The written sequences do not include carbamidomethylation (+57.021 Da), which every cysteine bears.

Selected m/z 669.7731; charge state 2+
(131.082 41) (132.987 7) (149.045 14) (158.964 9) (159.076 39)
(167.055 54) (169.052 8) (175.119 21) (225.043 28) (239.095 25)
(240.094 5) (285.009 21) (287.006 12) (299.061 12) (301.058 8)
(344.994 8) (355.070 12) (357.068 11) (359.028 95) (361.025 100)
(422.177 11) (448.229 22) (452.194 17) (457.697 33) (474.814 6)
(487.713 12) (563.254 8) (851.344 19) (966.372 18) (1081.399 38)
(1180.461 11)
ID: SAVDDCQDSWR (confident)
PTMs: only the fixed ones
Elemental formula: C53H79N17O22S
Precursor error: +0.8 ppm
Explained intensity: 30%
Cleavages seen: 7 of 10
Order taken from the database: S1-A2, C6-Q7, S9-W10
Assignments:
- 131.082: a2
- 159.076: b2
- 175.119: y1
- 448.229: y3
- 563.254: y4
- 851.344: y6
- 966.372: y7
- 1081.399: y8
- 1180.461: y9

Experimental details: The sample was prepared from Rattus norvegicus. Scent marks, urine or clitoral gland extracts diluted in 25 mM ammonium bicarbonate, in-solution trypsin digestion; nanoLC C18 (50 cm) 3-40% acetonitrile gradient, Q Exactive or Q Exactive HF, DDA top-10 HCD, label-free quantification. Conditions of this sample: method: nanoLC-MS/MS, data-dependent acquisition, label-free. Proteins were proteolysed with trypsin.